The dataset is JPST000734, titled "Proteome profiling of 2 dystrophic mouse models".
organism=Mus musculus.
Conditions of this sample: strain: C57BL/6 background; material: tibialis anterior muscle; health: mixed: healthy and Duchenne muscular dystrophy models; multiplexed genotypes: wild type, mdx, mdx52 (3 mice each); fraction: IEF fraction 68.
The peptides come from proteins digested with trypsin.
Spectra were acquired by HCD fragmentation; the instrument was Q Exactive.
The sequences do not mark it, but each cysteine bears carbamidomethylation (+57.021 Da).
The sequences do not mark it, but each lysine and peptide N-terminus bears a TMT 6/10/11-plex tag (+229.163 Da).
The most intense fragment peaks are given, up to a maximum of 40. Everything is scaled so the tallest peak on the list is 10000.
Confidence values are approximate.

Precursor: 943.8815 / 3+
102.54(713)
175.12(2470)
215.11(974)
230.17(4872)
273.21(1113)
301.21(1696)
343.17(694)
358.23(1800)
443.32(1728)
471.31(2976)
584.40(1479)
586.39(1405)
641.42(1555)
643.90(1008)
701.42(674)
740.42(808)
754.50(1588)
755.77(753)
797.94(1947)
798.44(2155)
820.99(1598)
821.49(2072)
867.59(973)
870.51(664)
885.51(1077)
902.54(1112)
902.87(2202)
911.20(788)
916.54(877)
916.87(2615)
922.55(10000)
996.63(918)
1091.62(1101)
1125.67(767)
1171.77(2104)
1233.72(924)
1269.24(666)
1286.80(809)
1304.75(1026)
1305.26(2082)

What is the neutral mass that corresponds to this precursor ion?
2828.623 Da, where the mass equals 3 times (m/z − 1.00728).

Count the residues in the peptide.
21 residues long.

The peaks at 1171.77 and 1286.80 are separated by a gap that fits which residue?
Taking the difference yields 115.03, in agreement with aspartate (D), residue mass 115.03.

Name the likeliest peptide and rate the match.
1) AGLLGLLEEM[+15.9949]RDDKLAQLITR - 0.99

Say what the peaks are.
175.12 = y1, 701.42 = y6, 1171.77 = y8, 586.39 = y8²⁺, 1286.80 = y9, 643.90 = y9²⁺, 301.21 = b1, 358.23 = b2, 471.31 = b3, 584.40 = b4, 641.42 = b5, 754.50 = b6, 867.59 = b7, 996.63 = b8, 1125.67 = b9, 1091.62 = b16-H2O²⁺, 273.21 = a1, 443.32 = a3, 922.55 = precursor-CH4SO³⁺, 230.17 = cleaved tag

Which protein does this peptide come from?
Myosin-2 (Myh2, G3UW82), residues 774 to 794 (shared; other genes: 1).

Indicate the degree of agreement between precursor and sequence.
Computed m/z 943.8806, giving +1.0 ppm error.

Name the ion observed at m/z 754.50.
The peak at m/z 754.50 is b6: the first 6 residues (AGLLGL), charge 1+.

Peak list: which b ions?
b1, b2, b3, b4, b5, b6, b7, b8 and b9.